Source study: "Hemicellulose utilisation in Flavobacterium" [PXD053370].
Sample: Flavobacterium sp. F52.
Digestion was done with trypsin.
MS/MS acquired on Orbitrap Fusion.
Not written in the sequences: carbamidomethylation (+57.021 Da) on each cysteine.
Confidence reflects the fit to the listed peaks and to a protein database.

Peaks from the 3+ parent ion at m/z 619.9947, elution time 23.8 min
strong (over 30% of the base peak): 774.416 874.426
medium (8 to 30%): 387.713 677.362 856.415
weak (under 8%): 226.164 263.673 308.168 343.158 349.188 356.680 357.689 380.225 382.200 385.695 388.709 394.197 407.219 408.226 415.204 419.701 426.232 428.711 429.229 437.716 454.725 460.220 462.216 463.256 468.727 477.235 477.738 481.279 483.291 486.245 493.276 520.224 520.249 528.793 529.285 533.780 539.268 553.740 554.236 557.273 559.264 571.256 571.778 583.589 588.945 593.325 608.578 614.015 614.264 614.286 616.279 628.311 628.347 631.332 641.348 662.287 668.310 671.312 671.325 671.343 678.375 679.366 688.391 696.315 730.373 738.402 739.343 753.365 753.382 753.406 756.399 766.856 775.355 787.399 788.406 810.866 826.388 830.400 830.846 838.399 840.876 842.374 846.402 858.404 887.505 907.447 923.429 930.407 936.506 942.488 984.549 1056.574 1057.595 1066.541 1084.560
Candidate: GKVTDQTGSPLPGATVMAK
P(correct): 90%
Alternatives: none in contention
Modifications: none | Calculated mass: 1856.9666 Da | Matched intensity: 58% | Backbone bonds with an ion: 8 of 18
What each peak is: y3 = 349.188 | y7 = 677.362 | y8 = 774.416 | y8^2+ = 387.713 | y9 = 887.505 | y10 = 984.549 | y14^2+ = 679.366 | b7 = 730.373 | b8 = 787.399 | b8^2+ = 394.197 | b9 = 874.426 | b9^2+ = 437.716 | b10^2+ = 486.245 | b11 = 1084.560 | y8-H2O = 756.399 | b7-H2O^2+ = 356.680 | b9-H2O = 856.415 | b9-H2O^2+ = 428.711 | b10-H2O^2+ = 477.235 | b10-NH3^2+ = 477.738 | b11-H2O = 1066.541 | b11-H2O^2+ = 533.780 | a11 = 1056.574 | int. PGATV = 426.232 | int. PGATVM = 557.273
Probably mixed in: IDKYVTFAPSAPGHDSR, charge 3, m/z 620.98; its peaks: y5 = 571.256 | y6 = 668.310 | y7 = 739.343 | y9 = 923.429